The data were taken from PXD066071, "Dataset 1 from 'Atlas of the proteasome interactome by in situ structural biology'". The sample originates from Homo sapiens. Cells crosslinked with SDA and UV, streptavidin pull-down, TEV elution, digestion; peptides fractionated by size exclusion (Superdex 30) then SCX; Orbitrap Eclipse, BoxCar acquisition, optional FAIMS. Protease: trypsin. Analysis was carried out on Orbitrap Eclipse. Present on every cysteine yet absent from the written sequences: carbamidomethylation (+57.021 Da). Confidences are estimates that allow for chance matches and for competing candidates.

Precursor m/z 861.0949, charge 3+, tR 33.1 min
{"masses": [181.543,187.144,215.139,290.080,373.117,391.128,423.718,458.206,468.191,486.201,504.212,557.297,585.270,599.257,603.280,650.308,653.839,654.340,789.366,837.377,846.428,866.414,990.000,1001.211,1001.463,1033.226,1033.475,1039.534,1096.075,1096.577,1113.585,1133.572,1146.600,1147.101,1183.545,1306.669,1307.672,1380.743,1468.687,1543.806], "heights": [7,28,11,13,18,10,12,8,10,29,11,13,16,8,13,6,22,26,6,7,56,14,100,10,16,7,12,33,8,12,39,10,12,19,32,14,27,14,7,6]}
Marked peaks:
| m/z | ion |
|---|---|
| 650.31 | y5 |
| 846.43 | y7 |
| 423.72 | y7^2 |
| 1113.59 | y10 |
| 557.30 | y10^2 |
| 1380.74 | y13 |
| 1543.81 | y14 |
| 990.00 | y18^2 |
| 1039.53 | y19^2 |
| 1096.08 | y20^2 |
| 1146.60 | y21^2 |
| 290.08 | b2 |
| 391.13 | b3 |
| 504.21 | b4 |
| 603.28 | b5 |
| 1468.69 | b13 |
| 373.12 | b3-18 |
| 486.20 | b4-18 |
| 585.27 | b5-18 |
| 187.14 | internal TI-28 |
| 215.14 | internal TI |
| 599.26 | internal PSNHY |
| 1096.58 | y20^2 isotope |
| 1147.10 | y21^2 isotope |
Candidate peptides:
* ECTIVPSNHYGPIPGIPVGTMWR, fairly confident, 90%
Precursor error: +0.4 ppm
Bonds covered: 9 of 22
Protein: E3 ubiquitin-protein ligase UHRF1 (UHRF1, Q96T88)
Species: Homo sapiens